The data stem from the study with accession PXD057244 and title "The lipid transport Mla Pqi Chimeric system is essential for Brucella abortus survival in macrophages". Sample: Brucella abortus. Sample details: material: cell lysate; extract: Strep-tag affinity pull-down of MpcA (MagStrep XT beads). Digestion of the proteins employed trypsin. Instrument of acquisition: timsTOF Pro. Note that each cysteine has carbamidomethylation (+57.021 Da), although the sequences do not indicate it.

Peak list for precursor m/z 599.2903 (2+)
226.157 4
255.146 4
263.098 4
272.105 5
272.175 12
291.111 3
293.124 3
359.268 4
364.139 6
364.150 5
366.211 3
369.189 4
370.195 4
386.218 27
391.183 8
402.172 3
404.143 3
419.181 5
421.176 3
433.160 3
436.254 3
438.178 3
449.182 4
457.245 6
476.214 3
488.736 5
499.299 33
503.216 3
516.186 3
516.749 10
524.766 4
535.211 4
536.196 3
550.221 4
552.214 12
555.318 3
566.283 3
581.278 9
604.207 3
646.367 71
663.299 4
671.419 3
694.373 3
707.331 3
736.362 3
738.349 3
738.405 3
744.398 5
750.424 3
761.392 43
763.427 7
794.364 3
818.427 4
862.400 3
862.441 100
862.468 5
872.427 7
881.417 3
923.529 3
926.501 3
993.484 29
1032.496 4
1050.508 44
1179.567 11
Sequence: FGMTDFINPR (99%)
Elemental formula: C54H80N14O15S; Calculated mass: 1196.5648 Da; Precursor mass error: +1.0 ppm; Intensity explained: 69%; Protein: S-(hydroxymethyl)glutathione dehydrogenase (BruAb1_0127, Q57FP2); Species: Brucella abortus; Precursor neutral mass: 1196.566 Da
Fragment ions: 255.146 [y(2)-NH3] | 272.175 [y(2)] | 364.150 [TDF internal] | 369.189 [y(3)-NH3] | 386.218 [y(3)] | 419.181 [b(4)-H2O] | 488.736 [y(8)-NH3 2+] | 499.299 [y(4)] | 516.749 [y(9)-H2O 2+] | 552.214 [b(5)] | 646.367 [y(5)] | 761.392 [y(6)] | 794.364 [b(7)-H2O] | 862.441 [y(7)] | 993.484 [y(8)] | 1032.496 [y(9)-H2O] | 1050.508 [y(9)]